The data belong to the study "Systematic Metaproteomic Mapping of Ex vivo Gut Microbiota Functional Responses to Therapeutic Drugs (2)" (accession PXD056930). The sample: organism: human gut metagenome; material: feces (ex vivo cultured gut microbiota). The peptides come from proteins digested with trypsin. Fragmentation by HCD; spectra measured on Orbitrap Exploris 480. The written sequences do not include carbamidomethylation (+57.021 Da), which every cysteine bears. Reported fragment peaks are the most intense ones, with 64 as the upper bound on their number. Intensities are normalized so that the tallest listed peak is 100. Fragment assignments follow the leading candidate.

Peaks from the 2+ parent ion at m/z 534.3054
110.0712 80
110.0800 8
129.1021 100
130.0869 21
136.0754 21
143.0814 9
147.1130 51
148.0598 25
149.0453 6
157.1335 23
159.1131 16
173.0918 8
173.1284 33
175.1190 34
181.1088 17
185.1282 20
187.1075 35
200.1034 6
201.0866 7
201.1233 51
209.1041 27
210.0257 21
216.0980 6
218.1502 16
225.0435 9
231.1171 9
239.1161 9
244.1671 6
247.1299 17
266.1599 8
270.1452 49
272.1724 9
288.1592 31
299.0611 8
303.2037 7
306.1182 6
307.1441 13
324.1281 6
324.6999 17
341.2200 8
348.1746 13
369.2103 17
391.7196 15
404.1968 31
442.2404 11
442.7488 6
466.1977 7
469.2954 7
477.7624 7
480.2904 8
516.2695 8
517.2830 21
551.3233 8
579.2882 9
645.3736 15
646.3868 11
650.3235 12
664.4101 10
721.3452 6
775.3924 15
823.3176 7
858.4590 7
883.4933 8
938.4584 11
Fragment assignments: [(147.1130, "y1 +K"), (307.1441, "y2 +C"), (404.1968, "y3 +P"), (517.2830, "y4 +L"), (645.3736, "y5 +K"), (391.7196, "y6^2 +H"), (883.4933, "y7 +T"), (442.2404, "y7^2"), (477.7624, "y8^2 +A"), (185.1282, "b2 +LA"), (551.3233, "b5 +THK"), (664.4101, "b6 +L"), (129.1021, "y1-H2O"), (130.0869, "y1-NH3"), (157.1335, "a2"), (480.2904, "int(THKL)"), (110.0712, "imm(H)")]
Peptide: LATHKLPCK (prob. 99%)
Modified residues: only the fixed ones; Molecular formula: C47H82N14O12S; Bond coverage: 8 of 8; Residues whose order the peaks leave open: none